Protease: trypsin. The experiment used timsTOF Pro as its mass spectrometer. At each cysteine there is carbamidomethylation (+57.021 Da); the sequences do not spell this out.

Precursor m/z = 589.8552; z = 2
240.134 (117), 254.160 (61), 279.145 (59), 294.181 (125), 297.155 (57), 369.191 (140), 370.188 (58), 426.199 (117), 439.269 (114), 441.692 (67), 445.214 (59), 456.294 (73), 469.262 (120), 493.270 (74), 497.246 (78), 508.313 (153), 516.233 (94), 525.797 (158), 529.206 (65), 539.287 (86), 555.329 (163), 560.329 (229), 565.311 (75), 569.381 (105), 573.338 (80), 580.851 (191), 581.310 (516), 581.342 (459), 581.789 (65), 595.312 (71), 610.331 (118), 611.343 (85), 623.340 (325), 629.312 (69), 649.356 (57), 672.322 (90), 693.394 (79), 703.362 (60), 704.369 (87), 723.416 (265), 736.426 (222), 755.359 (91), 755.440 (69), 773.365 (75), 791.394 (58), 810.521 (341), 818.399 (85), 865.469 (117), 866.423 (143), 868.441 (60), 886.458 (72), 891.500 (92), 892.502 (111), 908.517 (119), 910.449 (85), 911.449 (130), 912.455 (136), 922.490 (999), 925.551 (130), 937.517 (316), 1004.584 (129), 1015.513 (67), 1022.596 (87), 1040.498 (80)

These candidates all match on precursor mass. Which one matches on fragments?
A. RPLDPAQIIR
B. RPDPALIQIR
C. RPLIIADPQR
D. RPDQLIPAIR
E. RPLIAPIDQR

D.

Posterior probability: 0.99
Peak annotations: 254.160: b2, 297.155: b5-NH3++, 369.191: b3, 439.269: y4-NH3, 456.294: y4, 497.246: b4, 569.381: y5, 580.851: prec-H2O++, 581.342: prec-NH3++, 610.331: b5, 723.416: b6, 810.521: y7, 891.500: b8, 908.517: y8-NH3, 925.551: y8, 1004.584: b9, 1022.596: y9
Likely also present: EKGEIDTLFK/2 at m/z 590.32, with 294.181: y2, 508.313: y4, 623.340: y5, 672.322: b6, 736.426: y6, 773.365: b7, 865.469: y7, 886.458: b8, 922.490: y8